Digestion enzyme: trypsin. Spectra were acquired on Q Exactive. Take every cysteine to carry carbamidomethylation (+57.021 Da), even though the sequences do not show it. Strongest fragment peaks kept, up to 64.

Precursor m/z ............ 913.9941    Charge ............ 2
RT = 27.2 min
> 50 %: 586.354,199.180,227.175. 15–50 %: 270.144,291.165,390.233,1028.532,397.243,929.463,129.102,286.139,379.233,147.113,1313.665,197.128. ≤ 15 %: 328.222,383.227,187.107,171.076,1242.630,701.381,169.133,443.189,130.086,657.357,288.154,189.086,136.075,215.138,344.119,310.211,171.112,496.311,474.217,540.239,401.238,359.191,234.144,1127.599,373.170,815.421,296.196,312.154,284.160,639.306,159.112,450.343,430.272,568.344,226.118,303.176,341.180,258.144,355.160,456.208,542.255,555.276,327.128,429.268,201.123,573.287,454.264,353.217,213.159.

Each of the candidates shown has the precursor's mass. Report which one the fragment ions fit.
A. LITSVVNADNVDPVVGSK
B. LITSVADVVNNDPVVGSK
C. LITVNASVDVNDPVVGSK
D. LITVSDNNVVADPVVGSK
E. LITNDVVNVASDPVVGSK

Option: B; peptide: LITSVADVVNNDPVVGSK.

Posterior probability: 0.99
Fragment ions: y6 = 586.354 | a2 = 199.180 | b2 = 227.175 | internal-TSV-H2O = 270.144 | y3 = 291.165 | y4 = 390.233 | y10 = 1028.532 | b4-H2O = 397.243 | y9 = 929.463 | y1-H2O = 129.102 | internal-VAD = 286.139 | y1 = 147.113 | y13 = 1313.665 | internal-PV = 197.128 | b3 = 328.222 | internal-SV = 187.107 | internal-TS-H2O = 171.076 | y12 = 1242.630 | y7 = 701.381 | internal-PV-CO = 169.133 | internal-VNND = 443.189 | y1-NH3 = 130.086 | internal-TSV = 288.154 | internal-TS = 189.086 | internal-IT = 215.138 | internal-NND = 344.119 | b3-H2O = 310.211 | internal-VA = 171.112 | b5-H2O = 496.311 | internal-ITSV = 401.238 | internal-TSVA = 359.191 | y2 = 234.144 | y11 = 1127.599 | internal-SVAD = 373.170 | y8 = 815.421 | internal-PVV = 296.196 | internal-DPV = 312.154 | internal-SV-CO = 159.112 | y6-H2O = 568.344 | internal-SVA = 258.144 | internal-NDP = 327.128 | internal-PVVG = 353.217